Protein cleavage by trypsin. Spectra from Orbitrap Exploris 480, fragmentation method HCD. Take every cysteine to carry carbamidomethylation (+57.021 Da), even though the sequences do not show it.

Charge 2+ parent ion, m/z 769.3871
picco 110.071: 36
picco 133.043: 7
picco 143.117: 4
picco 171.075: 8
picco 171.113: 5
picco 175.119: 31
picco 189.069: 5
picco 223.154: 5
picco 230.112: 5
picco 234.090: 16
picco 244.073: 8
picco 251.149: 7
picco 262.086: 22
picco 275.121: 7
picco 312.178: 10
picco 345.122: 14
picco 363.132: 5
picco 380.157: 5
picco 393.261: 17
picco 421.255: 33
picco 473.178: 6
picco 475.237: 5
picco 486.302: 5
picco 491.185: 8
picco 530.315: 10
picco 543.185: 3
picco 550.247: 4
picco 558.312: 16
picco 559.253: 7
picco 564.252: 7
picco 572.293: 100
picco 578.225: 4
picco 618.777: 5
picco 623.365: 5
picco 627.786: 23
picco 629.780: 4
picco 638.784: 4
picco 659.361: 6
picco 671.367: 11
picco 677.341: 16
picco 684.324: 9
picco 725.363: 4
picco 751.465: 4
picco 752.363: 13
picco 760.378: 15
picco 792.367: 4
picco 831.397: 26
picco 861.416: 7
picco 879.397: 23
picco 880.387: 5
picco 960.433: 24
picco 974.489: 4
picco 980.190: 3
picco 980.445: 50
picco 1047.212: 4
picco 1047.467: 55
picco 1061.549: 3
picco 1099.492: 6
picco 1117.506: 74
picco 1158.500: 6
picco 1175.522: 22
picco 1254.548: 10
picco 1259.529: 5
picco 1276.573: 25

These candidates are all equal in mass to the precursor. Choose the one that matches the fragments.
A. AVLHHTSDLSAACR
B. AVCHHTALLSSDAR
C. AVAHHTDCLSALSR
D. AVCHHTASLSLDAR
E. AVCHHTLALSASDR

A

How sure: 90%
Interpreted peaks:
y_10	1117.506
y_9	980.445
immonium H	110.071
b_4	421.255
y_1	175.119
y_11^2+	627.786
y_8	879.397
a_4	393.261
b_5	558.312
y_6	677.341
prec-H2O^2+	760.378
a_5	530.315
y_11	1254.548
y_12^2+	684.324
y_10^2+	559.253
y_5	564.252
LH internal	251.149
b_8	861.416
immonium C(cam)	133.043
b_6	659.361
y_10-H2O	1099.492
SAA internal	230.112
LH-CO internal	223.154
y_11-H2O^2+	618.777
b_2	171.113
y_7	792.367
b_9	974.489
y_10-H2O^2+	550.247
a_2	143.117
b_10	1061.549
Likely interfering peptide: CTTQSECVPYHR, charge 2, m/z 769.33; its peaks: b_2 262.086, y_2 312.178, b_3 363.132, y_3 475.237, y_4 572.293, b_5 578.225, y_6 831.397, y_7 960.433, y_8 1047.467, y_9 1175.522, y_10 1276.573